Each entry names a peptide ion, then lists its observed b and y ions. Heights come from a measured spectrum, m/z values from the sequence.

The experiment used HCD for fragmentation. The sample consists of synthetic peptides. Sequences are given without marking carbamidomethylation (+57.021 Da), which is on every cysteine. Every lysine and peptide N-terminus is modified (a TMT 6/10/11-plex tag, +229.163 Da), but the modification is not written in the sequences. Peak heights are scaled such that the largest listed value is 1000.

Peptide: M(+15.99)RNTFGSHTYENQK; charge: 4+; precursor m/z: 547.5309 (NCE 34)
Peak: 376.276 / 1000 y1
Peak: 618.377 / 900 y3
Peak: 588.793 / 800 b8^2
Peak: 426.547 / 730 b9^3
Peak: 523.915 / 700 b11^3
Peak: 747.420 / 650 y4
Peak: 504.334 / 560 y2
Peak: 392.864 / 400 b8^3
Peak: 561.930 / 380 b12^3
Peak: 639.317 / 340 b9^2
Peak: 520.263 / 300 b7^2
Peak: 383.535 / 260 y7^3
Peak: 574.799 / 260 y7^2
Peak: 910.483 / 170 y5
Peak: 604.616 / 160 b13^3
Peak: 480.901 / 150 b10^3
Peak: 785.370 / 130 b11^2
Peak: 720.848 / 100 b10^2
Peak: 309.692 / 90 y3^2
Peak: 455.745 / 80 y5^2
Peak: 842.391 / 80 b12^2
Peak: 252.671 / 70 y2^2
Peak: 506.269 / 60 y6^2
Peak: 267.157 / 50 b2^2
Peak: 412.545 / 50 y8^3
Peak: 374.214 / 40 y4^2
Peak: 1011.531 / 30 y6
Peak: 1039.519 / 30 b7

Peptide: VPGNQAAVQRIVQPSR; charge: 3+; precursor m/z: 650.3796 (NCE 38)
Peak: 810.950 / 1000 y15^2
Peak: 329.239 / 870 b1
Peak: 175.119 / 330 y1
Peak: 359.204 / 170 y3
Peak: 795.968 / 130 b13^2
Peak: 699.415 / 90 y6
Peak: 966.557 / 90 b8
Peak: 586.331 / 80 y5
Peak: 597.356 / 80 b4
Peak: 487.262 / 60 y4
Peak: 625.862 / 60 b10^2
Peak: 725.414 / 60 b5
Peak: 731.938 / 60 b12^2
Peak: 867.489 / 60 b7
Peak: 888.010 / 60 b15^2
Peak: 483.313 / 50 b3
Peak: 762.424 / 50 y14^2
Peak: 612.862 / 40 y11^2
Peak: 682.404 / 40 b11^2
Peak: 492.291 / 20 y8^2
Peak: 577.344 / 20 y10^2
Peak: 676.891 / 20 y12^2
Peak: 733.913 / 20 y13^2
Peak: 262.151 / 10 y2
Peak: 541.825 / 10 y9^2

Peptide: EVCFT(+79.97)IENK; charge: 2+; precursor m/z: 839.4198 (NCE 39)
Peak: 359.213 / 1000 b1
Peak: 376.276 / 540 y1
Peak: 490.319 / 460 y2
Peak: 458.281 / 450 b2
Peak: 618.312 / 390 b3
Peak: 619.361 / 290 y3
Peak: 732.445 / 230 y4
Peak: 765.380 / 170 b4

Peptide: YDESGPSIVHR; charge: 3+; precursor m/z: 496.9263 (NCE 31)
Peak: 781.357 / 1000 b5
Peak: 354.711 / 837 y6^2
Peak: 611.362 / 786 y5
Peak: 411.246 / 745 y3
Peak: 637.303 / 490 b3
Peak: 524.330 / 449 y4
Peak: 508.260 / 428 b2
Peak: 175.119 / 408 y1
Peak: 724.335 / 367 b4
Peak: 708.415 / 357 y6
Peak: 383.222 / 316 y7^2
Peak: 312.178 / 296 y2
Peak: 765.437 / 143 y7
Peak: 965.441 / 112 b7
Peak: 206.127 / 102 y3^2
Peak: 393.234 / 92 b1
Peak: 426.738 / 92 y8^2
Peak: 156.593 / 51 y2^2
Peak: 262.669 / 51 y4^2
Peak: 852.469 / 41 y8

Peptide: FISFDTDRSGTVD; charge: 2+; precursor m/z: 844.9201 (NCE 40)
Peak: 377.239 / 1000 b1
Peak: 634.315 / 620 y6
Peak: 839.450 / 540 b5
Peak: 850.390 / 540 y8
Peak: 490.323 / 390 b2
Peak: 577.355 / 310 b3
Peak: 1199.517 / 180 y11
Peak: 1055.525 / 170 b7
Peak: 724.423 / 120 b4
Peak: 1312.602 / 110 y12
Peak: 233.113 / 100 y2
Peak: 606.317 / 80 b8^2
Peak: 749.342 / 60 y7
Peak: 940.498 / 60 b6
Peak: 728.867 / 50 b11^2
Peak: 1112.485 / 50 y10
Peak: 965.417 / 40 y9

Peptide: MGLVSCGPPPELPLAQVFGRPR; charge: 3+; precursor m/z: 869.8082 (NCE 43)
Peak: 531.316 / 1000 b3
Peak: 934.469 / 820 b7
Peak: 630.385 / 680 b4
Peak: 418.232 / 310 b2
Peak: 717.417 / 300 b5
Peak: 272.172 / 200 y2
Peak: 877.447 / 190 b6
Peak: 1140.664 / 190 y10
Peak: 361.211 / 150 b1
Peak: 570.835 / 140 y10^2
Peak: 632.363 / 80 y5
Peak: 175.119 / 70 y1
Peak: 627.378 / 60 y11^2
Peak: 788.952 / 60 y14^2
Peak: 930.527 / 60 y8
Peak: 1479.843 / 60 y13
Peak: 731.431 / 50 y6
Peak: 1253.748 / 50 y11
Peak: 1031.521 / 40 b8
Peak: 1043.611 / 40 y9
Peak: 740.425 / 30 y13^2
Peak: 837.478 / 30 y15^2
Peak: 865.989 / 30 y16^2
Peak: 1576.896 / 30 y14
Peak: 522.309 / 20 y9^2

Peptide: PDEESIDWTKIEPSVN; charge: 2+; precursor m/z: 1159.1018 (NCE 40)
Peak: 442.250 / 1000 b2
Peak: 1015.478 / 920 b7
Peak: 830.435 / 610 b10^2
Peak: 787.367 / 470 b5
Peak: 700.335 / 420 b4
Peak: 571.292 / 350 b3
Peak: 886.977 / 260 b11^2
Peak: 900.451 / 160 b6
Peak: 951.498 / 160 b12^2
Peak: 416.214 / 130 y4
Peak: 1302.605 / 110 b9
Peak: 232.129 / 100 y2
Peak: 1201.557 / 100 b8
Peak: 133.061 / 90 y1
Peak: 1000.025 / 40 b13^2

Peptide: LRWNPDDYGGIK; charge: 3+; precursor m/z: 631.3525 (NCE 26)
Peak: 563.796 / 1000 b7^2
Peak: 506.282 / 500 b6^2
Peak: 766.466 / 420 y5
Peak: 376.276 / 210 y1
Peak: 603.403 / 210 y4
Peak: 881.493 / 200 y6
Peak: 645.327 / 120 b8^2
Peak: 546.381 / 90 y3
Peak: 758.891 / 70 b11^2
Peak: 400.242 / 60 b4^2
Peak: 547.290 / 50 y8^2
Peak: 673.838 / 50 b9^2
Peak: 702.349 / 50 b10^2
Peak: 1126.584 / 50 b7
Peak: 489.360 / 40 y2
Peak: 250.181 / 30 b2^2
Peak: 1093.573 / 30 y8
Peak: 799.478 / 20 b4

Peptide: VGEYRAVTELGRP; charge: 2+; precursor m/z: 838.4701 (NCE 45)
Peak: 515.303 / 1000 b3
Peak: 329.239 / 730 b1
Peak: 442.277 / 690 y4
Peak: 116.071 / 640 y1
Peak: 386.260 / 350 b2
Peak: 678.366 / 320 b4
Peak: 617.835 / 270 b9^2
Peak: 842.473 / 220 y8
Peak: 674.377 / 210 b10^2
Peak: 1004.573 / 180 b7
Peak: 672.367 / 170 y6
Peak: 1234.663 / 170 b9
Peak: 329.193 / 150 y3
Peak: 553.314 / 150 b8^2
Peak: 581.322 / 120 y10^2
Peak: 834.467 / 120 b5
Peak: 272.172 / 110 y2

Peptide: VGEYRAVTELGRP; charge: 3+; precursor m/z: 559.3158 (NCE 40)
Peak: 515.303 / 1000 b3
Peak: 581.322 / 790 y10^2
Peak: 617.835 / 560 b9^2
Peak: 116.071 / 500 y1
Peak: 442.277 / 440 y4
Peak: 672.367 / 440 y6
Peak: 417.737 / 290 b5^2
Peak: 674.377 / 270 b10^2
Peak: 842.473 / 250 y8
Peak: 702.888 / 230 b11^2
Peak: 329.239 / 200 b1
Peak: 386.260 / 190 b2
Peak: 771.436 / 160 y7
Peak: 571.320 / 150 y5
Peak: 678.366 / 130 b4
Peak: 329.193 / 100 y3
Peak: 453.256 / 60 b6^2
Peak: 502.790 / 60 b7^2
Peak: 272.172 / 30 y2
Peak: 499.791 / 30 y9^2
Peak: 645.844 / 10 y11^2

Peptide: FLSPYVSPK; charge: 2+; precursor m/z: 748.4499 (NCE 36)
Peak: 473.328 / 1000 y2
Peak: 377.239 / 610 b1
Peak: 577.355 / 590 b3
Peak: 560.361 / 530 y3
Peak: 490.323 / 480 b2
Peak: 919.545 / 310 y6
Peak: 376.276 / 250 y1
Peak: 837.471 / 160 b5
Peak: 659.429 / 150 y4
Peak: 936.539 / 140 b6
Peak: 1006.577 / 140 y7
Peak: 1023.571 / 110 b7
Peak: 822.492 / 50 y5
Peak: 1119.661 / 50 y8